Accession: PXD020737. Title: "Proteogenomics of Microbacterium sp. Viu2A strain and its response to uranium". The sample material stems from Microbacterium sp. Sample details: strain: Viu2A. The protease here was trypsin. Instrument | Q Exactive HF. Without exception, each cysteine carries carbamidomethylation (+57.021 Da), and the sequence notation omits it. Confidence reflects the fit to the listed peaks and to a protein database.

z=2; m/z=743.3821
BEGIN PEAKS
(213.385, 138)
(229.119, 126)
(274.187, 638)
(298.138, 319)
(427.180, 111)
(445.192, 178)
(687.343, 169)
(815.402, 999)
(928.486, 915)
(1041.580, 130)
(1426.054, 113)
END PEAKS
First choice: ESVEILAGGGPSDVR [0.90]
Elemental formula: C62H104N18O24
Theoretical neutral mass: 1484.7471 Da
Precursor error: +1.7 ppm
Intensity explained: 93%
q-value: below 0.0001
Precursor neutral mass: 1484.750 Da
What each peak is:
y9	815.402
y10	928.486
y2	274.187
b3-H2O	298.138
b4	445.192
y7	687.343
y11	1041.580
int. VE	229.119
b4-H2O	427.180